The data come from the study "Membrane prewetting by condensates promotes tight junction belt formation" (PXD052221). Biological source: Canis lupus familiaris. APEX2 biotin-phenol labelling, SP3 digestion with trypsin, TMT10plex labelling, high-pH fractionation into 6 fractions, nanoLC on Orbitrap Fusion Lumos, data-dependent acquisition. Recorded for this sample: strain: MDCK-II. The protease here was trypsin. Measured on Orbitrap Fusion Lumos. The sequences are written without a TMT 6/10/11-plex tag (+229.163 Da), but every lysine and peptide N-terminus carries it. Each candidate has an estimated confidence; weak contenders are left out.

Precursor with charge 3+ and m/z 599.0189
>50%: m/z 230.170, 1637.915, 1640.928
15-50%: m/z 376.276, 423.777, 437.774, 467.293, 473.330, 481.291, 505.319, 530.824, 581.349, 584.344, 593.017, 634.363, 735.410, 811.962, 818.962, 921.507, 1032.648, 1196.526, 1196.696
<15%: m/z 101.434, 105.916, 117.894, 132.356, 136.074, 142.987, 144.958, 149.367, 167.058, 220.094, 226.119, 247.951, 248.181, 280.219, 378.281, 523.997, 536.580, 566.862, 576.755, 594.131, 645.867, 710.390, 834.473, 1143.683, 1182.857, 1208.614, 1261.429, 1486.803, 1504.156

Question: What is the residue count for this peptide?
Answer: The peptide is 10 residues long.

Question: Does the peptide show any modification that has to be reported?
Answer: No, none to report.

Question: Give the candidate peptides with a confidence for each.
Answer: KGTESVTEEK, confident

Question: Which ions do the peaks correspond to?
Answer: 376.276 (y1); 505.319 (y2); 634.363 (y3); 735.410 (y4); 834.473 (y5); 921.507 (y6); 1208.614 (y9); 437.774 (b4++); 481.291 (b5++); 530.824 (b6++); 581.349 (b7++); 645.867 (b8++); 710.390 (b9++); 1143.683 (b7-H2O); 593.017 (precursor-H2O+++); 230.170 (cleaved tag)

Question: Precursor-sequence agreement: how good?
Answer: Since the calculated m/z is 599.0187, the error works out to +0.3 ppm.

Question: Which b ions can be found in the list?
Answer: b4, b5, b6, b7, b8 and b9.